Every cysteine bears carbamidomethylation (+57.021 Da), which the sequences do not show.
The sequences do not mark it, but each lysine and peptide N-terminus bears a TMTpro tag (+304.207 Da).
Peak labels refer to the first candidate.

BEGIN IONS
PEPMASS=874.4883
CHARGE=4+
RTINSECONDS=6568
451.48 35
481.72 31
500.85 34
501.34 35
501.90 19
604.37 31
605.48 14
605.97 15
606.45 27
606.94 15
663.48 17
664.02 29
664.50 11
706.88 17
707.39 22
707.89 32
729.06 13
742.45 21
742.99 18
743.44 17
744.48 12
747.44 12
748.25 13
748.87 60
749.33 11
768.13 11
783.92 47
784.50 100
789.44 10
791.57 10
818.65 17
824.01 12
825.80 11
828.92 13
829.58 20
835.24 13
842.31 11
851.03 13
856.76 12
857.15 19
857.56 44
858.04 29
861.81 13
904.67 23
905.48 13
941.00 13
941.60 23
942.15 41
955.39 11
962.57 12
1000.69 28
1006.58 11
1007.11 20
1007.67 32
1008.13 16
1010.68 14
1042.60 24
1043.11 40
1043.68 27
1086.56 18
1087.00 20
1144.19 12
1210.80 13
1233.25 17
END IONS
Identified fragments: y1 at 451.48; y4 at 789.44; y6 at 1000.69; y6^2 at 500.85; y8 at 1210.80; b3 at 604.37; b17^2 at 1006.58; b3 isotope at 605.48
Leading candidate: EVAPPYQGADPILATALASDPIPNPLQK [0.90]
PTMs: only the fixed ones
Chemical formula: C147[13C]14H258N34[15N]4O47
Calculated mass: 3493.9318 Da
Error: -2.2 ppm
Bonds covered: 6 of 27
Protein match: Tumor necrosis factor receptor superfamily member 1A (TNFRSF1A, P19438)
Order not shown by the fragments: E1-A3, P4-L17, A18-D20, P21-I22, P23-N24, P25-Q27

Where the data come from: This sample is of Homo sapiens origin. The sample: material: cultured cells; extract: OOPS interface (RNA-bound proteins); mixed conditions: mesothelioma patient-derived cell lines 7T, 8T, 13T and healthy primary control cells. The proteins were cleaved with trypsin. For these measurements the instrument was Orbitrap Fusion Lumos and fragmentation was done by CID. MS2 resolution: low (0.5 m/z tolerance).